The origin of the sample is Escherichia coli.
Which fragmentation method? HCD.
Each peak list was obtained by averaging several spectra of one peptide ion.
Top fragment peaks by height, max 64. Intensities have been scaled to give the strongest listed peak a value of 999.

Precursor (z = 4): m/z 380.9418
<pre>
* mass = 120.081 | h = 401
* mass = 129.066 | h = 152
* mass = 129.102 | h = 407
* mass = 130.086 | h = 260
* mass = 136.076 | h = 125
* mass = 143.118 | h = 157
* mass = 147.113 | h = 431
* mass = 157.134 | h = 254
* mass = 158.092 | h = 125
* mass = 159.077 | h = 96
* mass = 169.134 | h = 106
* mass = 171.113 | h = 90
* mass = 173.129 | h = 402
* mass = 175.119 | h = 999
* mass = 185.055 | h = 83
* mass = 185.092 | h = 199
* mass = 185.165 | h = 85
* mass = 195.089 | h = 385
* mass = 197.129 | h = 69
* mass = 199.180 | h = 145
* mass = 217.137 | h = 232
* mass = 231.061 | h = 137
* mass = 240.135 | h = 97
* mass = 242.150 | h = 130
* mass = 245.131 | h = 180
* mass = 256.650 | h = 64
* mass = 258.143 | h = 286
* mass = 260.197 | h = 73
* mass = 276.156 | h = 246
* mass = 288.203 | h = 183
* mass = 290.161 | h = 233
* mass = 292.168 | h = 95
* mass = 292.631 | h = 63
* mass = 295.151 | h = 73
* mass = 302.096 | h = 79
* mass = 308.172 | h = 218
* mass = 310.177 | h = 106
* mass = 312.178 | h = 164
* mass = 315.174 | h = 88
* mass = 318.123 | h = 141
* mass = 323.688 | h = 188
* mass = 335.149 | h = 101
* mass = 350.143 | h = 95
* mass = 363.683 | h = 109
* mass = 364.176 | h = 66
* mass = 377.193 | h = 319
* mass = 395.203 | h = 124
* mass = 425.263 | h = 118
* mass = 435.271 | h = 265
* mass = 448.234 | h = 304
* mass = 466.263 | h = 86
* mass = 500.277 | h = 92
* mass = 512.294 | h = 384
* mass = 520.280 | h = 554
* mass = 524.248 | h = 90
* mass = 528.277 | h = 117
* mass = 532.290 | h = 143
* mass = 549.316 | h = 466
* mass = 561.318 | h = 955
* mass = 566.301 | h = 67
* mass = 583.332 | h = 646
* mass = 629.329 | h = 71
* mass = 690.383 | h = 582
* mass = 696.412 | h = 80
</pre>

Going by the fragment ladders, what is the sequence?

Precursor m/z 380.9418, charge 4+, neutral mass 1519.738 Da.

y fragments, read from the C-terminus, starting with one water and one proton (19.018):
y1 175.119: +156.101 = R
y2 312.178: +137.059 = H
y3 425.263: +113.085 = L/I
y4 512.294: +87.031 = S
y5 583.332: +71.038 = A
y6 696.412: +113.080 = L/I
From the final y ion to the whole peptide (MH+): 824.33 = unidentified residues

b ions in order from the N-terminus, measured from a proton (1.007):
b2 195.089: +194.082 = a gap (could be G + H, in either order)
b3 308.172: +113.083 = L/I
b4 395.203: +87.031 = S
b5 524.248: +129.045 = E

The complement of y 696.412 lies 301.09 from b 524.248: a gap (could be D + W, in either order)

Result: {194.082}LSE{301.09}LASLHR, incomplete where a mass is shown. Mass does not tell L from I, so L stands for either.

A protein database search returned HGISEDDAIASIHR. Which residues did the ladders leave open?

HG accounts for the 194.082 gap (calc. 194.080).
DDA accounts for the 301.09 gap (calc. 301.091).
The whole peptide comes to 1519.738 Da, against 1519.738 measured.

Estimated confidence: confident
Labelled peaks: {"y1-NH3": 158.092, "y1": 175.119, "b2": 195.089, "int. GIS-H2O": 240.135, "y4++": 256.650, "int. GIS": 258.143, "b3-H2O": 290.161, "y5++": 292.168, "y2-NH3": 295.151, "int. DDA": 302.096, "b3": 308.172, "y2": 312.178, "b4-H2O": 377.193, "b4": 395.203, "y3": 425.263, "y4": 512.294, "b5": 524.248, "y5-NH3": 566.301, "y5": 583.332, "y6": 696.412}